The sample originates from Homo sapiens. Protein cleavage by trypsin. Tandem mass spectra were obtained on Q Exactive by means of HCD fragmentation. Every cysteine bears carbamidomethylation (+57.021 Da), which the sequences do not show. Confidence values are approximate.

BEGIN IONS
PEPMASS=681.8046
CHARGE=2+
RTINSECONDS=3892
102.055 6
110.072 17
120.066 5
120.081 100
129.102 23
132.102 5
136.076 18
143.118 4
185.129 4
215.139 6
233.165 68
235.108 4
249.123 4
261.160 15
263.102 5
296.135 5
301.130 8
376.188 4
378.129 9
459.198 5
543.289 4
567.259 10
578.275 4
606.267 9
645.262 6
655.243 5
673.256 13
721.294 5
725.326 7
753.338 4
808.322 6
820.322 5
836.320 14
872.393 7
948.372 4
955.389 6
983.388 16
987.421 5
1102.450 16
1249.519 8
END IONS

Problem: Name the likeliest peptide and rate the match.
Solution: IFDDFGTHYFT
ID confidence: secure, 99%
Lower-ranked matches: none in contention

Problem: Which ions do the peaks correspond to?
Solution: imm(F) = 120.08 | a2 = 233.17 | imm(Y) = 136.08 | imm(H) = 110.07 | y9 = 1102.45 | b2 = 261.16 | y4 = 567.26 | internal FDD = 378.13 | internal HY = 301.13 | y10 = 1249.52 | y7 = 872.39 | y6 = 725.33 | y1-H2O = 102.06 | internal FD = 263.10 | internal GTHY = 459.20 | y1 = 120.07 | internal GTH = 296.14 | y8 = 987.42 | internal FD-CO = 235.11 | y2-H2O = 249.12 | b3 = 376.19

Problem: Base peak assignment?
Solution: m/z: 120.081 | Ion: imm(F) | Description: the immonium ion of phenylalanine